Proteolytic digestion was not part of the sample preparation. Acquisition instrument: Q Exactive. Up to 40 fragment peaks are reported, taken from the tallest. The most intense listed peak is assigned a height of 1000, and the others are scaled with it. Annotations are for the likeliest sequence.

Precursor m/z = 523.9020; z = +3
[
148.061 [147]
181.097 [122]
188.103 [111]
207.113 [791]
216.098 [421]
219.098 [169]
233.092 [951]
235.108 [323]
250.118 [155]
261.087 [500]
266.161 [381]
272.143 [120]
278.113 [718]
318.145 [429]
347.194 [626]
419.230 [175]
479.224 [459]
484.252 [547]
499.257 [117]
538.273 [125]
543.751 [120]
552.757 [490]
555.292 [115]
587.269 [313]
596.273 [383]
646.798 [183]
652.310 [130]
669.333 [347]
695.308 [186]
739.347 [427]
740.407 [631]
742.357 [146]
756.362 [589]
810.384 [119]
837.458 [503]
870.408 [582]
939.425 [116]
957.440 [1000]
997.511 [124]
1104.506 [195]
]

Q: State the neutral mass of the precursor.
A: 1568.684 Da [(m/z − 1.00728) × 3].

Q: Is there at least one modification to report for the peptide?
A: None to report.

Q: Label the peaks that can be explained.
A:
* 148.061 = y_1
* 188.103 = int. NT-28
* 207.113 = int. SF-28
* 216.098 = int. NT
* 219.098 = y_2
* 235.108 = int. SF
* 250.118 = a_2
* 261.087 = b_2-17
* 266.161 = int. HK
* 278.113 = b_2
* 347.194 = y_3
* 479.224 = y_9^2
* 484.252 = y_4
* 543.751 = y_10-18^2
* 552.757 = y_10^2
* 555.292 = y_5
* 587.269 = y_11-18^2
* 596.273 = y_11^2
* 646.798 = y_12^2
* 652.310 = y_6-17
* 669.333 = y_6
* 695.308 = y_13-17^2
* 756.362 = y_7
* 870.408 = y_8
* 939.425 = y_9-18
* 957.440 = y_9
* 1104.506 = y_10

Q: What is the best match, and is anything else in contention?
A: YNTSFSNSNAHKAE
Reliability: 99%
Not ruled out: -